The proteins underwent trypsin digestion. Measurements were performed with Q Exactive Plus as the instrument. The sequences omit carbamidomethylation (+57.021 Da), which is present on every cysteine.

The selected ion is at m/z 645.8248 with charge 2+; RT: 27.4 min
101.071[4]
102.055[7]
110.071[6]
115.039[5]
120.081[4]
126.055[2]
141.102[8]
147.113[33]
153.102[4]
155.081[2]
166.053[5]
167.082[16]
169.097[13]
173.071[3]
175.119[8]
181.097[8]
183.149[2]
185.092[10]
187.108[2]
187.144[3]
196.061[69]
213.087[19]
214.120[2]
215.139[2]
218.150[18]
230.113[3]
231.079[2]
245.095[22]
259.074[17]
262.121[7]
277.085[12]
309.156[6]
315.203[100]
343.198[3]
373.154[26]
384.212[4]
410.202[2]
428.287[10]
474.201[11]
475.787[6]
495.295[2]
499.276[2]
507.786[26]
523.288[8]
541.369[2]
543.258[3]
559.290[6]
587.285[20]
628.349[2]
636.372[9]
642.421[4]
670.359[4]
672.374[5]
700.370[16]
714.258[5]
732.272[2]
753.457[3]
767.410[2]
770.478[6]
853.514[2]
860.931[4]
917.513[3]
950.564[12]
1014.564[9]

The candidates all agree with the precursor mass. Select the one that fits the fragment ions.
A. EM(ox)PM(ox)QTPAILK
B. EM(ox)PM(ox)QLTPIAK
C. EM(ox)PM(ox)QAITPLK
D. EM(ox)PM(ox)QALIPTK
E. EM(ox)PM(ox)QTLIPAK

Best fit: E
b and y ions matched in the spectrum: 8 for A, 9 for B, 7 for C, 7 for D and 11 for E.

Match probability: 99%
Fragment annotation:
101.07  imm(Q)
102.06  a1
147.11  y1
213.09  b2-CH4SO
218.15  y2
259.07  b2-H2O
277.09  b2
315.20  y3
343.20  int(QTL)
373.15  int(PM(ox)Q)
428.29  y4
474.20  int(PM(ox)QT)
475.79  y9-CH4SO^2
499.28  y9-NH3^2
507.79  y9^2
541.37  y5
587.29  int(PM(ox)QTL)
642.42  y6
700.37  int(PM(ox)QTLI)
732.27  b6-H2O
753.46  y7-NH3
770.48  y7
853.51  y8-CH4SO
917.51  y8
950.56  y9-CH4SO
1014.56  y9